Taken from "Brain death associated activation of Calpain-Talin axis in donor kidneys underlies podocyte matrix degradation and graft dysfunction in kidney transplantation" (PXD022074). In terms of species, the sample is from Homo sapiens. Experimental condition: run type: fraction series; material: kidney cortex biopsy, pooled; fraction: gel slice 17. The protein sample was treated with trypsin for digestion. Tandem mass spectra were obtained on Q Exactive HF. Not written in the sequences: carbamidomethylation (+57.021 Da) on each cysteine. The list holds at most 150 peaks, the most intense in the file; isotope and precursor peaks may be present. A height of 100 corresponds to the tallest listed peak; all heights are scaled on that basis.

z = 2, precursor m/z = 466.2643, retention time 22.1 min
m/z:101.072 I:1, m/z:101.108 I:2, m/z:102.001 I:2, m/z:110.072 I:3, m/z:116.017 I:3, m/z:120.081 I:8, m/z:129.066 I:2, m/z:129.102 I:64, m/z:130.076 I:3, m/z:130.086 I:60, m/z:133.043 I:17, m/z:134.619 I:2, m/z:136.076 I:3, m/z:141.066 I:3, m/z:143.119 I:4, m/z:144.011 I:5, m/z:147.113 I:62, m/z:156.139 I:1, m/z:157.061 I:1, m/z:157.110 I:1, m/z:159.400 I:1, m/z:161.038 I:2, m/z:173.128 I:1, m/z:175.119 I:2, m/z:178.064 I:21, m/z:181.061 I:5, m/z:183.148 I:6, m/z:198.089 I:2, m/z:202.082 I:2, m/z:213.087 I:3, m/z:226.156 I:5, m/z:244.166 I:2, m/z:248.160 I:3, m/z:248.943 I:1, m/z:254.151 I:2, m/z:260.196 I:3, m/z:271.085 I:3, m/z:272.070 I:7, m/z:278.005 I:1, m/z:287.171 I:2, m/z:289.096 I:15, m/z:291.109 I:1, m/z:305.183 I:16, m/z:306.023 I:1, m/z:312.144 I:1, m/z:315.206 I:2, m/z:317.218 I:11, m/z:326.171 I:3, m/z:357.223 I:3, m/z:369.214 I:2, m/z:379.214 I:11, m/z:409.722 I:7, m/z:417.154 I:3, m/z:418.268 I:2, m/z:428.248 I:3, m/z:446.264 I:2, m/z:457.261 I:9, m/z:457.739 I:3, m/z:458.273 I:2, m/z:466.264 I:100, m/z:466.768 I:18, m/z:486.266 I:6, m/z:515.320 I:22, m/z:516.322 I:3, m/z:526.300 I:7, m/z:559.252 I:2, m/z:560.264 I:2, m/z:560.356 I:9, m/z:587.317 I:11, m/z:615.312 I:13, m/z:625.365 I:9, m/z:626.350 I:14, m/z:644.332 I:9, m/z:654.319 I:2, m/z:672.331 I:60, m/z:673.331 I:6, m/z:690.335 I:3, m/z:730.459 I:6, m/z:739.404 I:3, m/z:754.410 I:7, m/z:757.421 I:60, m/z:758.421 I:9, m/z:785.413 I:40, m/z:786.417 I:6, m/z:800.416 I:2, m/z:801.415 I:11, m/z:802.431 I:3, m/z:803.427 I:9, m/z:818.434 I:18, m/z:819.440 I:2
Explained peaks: y1 +K at 147.113, y2 +L at 260.196, y3 +G at 317.218, y4 +E at 446.264, y7 +SRE at 818.434, y7²⁺ at 409.722, b3 +ISR at 357.223, b4 +E at 486.266, b5 +E at 615.312, b6 +G at 672.331, b7 +L at 785.413, y1-H2O at 129.102, y1-NH3 at 130.086, y4-H2O at 428.248, y7-H2O at 800.416, y7-NH3 at 801.415, b6-H2O at 654.319, a2 at 173.128, a4 at 458.273, a5 at 587.317, a6 at 644.332, a7 at 757.421, prec-H2O²⁺ at 457.261, prec²⁺ at 466.264, immonium K at 101.108, prec²⁺ M+1 at 466.768, b6 M+1 at 673.331, a7 M+1 at 758.421, b7 M+1 at 786.417, y7 M+1 at 819.440
Candidate peptides:
  ISREEGLK (very high, 99%)
PTMs: none
Molecular formula: C39H70N12O14
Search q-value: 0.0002
Measured neutral mass: 930.514 Da